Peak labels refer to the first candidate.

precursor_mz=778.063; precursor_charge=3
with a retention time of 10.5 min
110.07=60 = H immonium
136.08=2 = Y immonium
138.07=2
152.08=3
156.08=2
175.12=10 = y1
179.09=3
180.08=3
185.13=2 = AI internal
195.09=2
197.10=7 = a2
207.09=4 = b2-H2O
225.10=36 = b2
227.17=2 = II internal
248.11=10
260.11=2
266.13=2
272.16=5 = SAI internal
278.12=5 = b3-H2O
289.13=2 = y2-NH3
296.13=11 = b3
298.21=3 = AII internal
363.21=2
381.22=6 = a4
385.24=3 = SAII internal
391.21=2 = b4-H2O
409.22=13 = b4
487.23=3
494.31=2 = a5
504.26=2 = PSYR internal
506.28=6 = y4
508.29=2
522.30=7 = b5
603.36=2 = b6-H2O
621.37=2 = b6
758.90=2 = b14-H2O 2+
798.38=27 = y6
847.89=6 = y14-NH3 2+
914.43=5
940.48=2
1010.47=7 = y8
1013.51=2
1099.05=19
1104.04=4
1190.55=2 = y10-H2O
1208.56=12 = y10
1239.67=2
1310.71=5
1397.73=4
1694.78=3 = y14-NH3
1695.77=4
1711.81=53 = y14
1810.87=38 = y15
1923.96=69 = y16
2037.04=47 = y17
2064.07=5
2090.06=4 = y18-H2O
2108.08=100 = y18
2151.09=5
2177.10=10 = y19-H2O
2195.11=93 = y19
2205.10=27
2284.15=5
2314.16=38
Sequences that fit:
1) HSAIIVPSYRPTPDYETVMR (99%)
Modified residues: none; Formula: C104H162N28O31S; Calculated mass: 2331.1682 Da

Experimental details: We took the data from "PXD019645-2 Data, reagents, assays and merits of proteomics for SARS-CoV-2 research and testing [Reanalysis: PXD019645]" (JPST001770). The digestion used trypsin. Tandem mass spectra were obtained on Orbitrap Fusion Lumos.